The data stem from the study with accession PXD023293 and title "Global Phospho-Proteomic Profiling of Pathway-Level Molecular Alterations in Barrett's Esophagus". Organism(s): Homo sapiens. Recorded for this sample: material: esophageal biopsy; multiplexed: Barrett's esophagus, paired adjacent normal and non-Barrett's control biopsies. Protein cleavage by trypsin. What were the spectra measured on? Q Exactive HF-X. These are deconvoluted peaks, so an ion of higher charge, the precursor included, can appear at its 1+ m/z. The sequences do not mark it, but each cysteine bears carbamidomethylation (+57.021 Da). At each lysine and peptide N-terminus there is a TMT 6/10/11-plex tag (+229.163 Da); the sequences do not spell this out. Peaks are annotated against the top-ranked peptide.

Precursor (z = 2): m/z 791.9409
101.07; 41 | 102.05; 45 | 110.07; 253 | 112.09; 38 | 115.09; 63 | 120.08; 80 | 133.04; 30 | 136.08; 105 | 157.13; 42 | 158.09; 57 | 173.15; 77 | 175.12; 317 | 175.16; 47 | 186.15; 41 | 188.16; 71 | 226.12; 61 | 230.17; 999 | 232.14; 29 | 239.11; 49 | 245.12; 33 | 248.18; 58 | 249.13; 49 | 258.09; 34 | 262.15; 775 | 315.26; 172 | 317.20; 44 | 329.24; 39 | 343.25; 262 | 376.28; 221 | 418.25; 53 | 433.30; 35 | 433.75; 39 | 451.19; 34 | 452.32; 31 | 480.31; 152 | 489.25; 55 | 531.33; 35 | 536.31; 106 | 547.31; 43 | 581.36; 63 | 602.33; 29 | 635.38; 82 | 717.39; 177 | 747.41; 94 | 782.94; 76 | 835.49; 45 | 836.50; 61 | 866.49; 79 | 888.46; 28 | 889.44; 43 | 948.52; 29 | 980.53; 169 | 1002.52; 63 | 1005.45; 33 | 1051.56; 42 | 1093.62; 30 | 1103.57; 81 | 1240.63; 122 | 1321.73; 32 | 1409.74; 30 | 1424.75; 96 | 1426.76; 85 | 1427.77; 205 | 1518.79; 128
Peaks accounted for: 175.12 [y1 +R] | 262.15 [y2 +S] | 717.39 [y6] | 889.44 [y8 +GD] | 1002.52 [y9 +L] | 1103.57 [y10 +T] | 1240.63 [y11 +H] | 343.25 [b1 +L] | 480.31 [b2 +H] | 581.36 [b3 +T] | 866.49 [b6 +LGD] | 433.75 [b6(2+)] | 980.53 [b7 +N] | 1093.62 [b8 +L] | 547.31 [b8(2+)] | 1321.73 [b10 +LD] | 158.09 [y1-NH3] | 245.12 [y2-NH3] | 315.26 [a1] | 452.32 [a2] | 239.11 [int HT] | 110.07 [H immonium] | 112.09 [R-NH3 immonium] | 230.17 [whole tag]
Shortlist:
1. LHTLGDNLLDSR [almost certain, 99%]
Modifications: only the fixed ones; Explained intensity: 61%; Cleavages seen: 9 of 11; Taxon: Homo sapiens; Residues the ladder does not order: G5-D6, L9-D10